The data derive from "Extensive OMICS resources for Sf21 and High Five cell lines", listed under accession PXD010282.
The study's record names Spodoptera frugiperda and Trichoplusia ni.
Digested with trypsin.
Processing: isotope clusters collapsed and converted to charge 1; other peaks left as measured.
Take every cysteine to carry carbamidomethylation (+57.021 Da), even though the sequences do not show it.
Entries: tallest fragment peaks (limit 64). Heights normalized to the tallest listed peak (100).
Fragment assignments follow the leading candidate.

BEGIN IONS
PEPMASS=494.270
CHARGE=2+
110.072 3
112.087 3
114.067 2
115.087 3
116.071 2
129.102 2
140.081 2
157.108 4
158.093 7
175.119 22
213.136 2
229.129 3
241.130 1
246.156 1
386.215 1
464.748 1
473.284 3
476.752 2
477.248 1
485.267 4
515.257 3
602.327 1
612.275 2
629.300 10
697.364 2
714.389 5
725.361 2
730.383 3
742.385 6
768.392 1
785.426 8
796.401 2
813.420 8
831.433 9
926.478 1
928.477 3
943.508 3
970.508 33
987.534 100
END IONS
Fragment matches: 112.087 = immonium R-NH3; 157.108 = y(1)-H2O+; 158.093 = y(1)-NH3+; 175.119 = y(1)+; 229.129 = y(2)-NH3+; 241.130 = b(2)-NH3+; 246.156 = y(2)+; 386.215 = b(3)+; 473.284 = y(4)+; 485.267 = precursor-H2O++; 515.257 = b(4)+; 602.327 = y(5)+; 612.275 = b(5)-NH3+; 629.300 = b(5)+; 714.389 = a(6)+; 725.361 = b(6)-NH3+; 730.383 = y(6)+; 742.385 = b(6)+; 785.426 = a(7)+; 796.401 = b(7)-NH3+; 813.420 = b(7)+; 831.433 = y(7)+; 987.534 = precursor+
Best candidate: RTQENLAR (99%)
Molecular formula: C39H70N16O14
Monoisotopic mass: 986.5257 Da
Backbone bonds with an ion: 7 of 7
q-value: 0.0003
Observed mass: 986.525 Da